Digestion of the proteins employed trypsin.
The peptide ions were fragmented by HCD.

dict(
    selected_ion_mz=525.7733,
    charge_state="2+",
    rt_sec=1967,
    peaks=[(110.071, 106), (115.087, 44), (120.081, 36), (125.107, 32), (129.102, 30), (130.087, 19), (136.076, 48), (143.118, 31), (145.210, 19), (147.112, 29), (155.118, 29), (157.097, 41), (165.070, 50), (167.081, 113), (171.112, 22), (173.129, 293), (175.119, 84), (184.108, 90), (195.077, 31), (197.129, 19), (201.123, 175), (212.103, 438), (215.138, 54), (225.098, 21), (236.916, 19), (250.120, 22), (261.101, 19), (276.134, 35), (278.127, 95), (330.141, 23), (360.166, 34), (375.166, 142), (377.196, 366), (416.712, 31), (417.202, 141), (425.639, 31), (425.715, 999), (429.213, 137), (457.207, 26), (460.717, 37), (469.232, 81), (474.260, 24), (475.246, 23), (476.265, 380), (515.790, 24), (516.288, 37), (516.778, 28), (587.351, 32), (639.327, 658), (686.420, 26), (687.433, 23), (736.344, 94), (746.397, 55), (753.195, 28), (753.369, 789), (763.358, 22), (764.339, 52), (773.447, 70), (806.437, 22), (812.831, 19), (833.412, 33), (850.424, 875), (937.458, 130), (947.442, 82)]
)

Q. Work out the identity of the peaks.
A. 175.119 is y(1) +R, 278.127 is y(2) +C, 377.196 is y(3) +V, 476.265 is y(4) +V, 639.327 is y(5) +Y, 753.369 is y(6) +N, 850.424 is y(7) +P, 425.715 is y(7) 2+, 937.458 is y(8) +S, 469.232 is y(8) 2+, 201.123 is b(2) +LS, 261.101 is y(2)-NH3, 360.166 is y(3)-NH3, 736.344 is y(6)-NH3, 417.202 is y(7)-NH3 2+, 460.717 is y(8)-NH3 2+, 173.129 is a(2), 184.108 is int. PN-CO, 212.103 is int. PN, 375.166 is int. PNY, 136.076 is Imm-Y

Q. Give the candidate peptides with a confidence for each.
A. LSPNYVVCR (0.99)

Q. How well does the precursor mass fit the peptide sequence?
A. The calculated m/z is 525.7737, so the error is -0.7 ppm.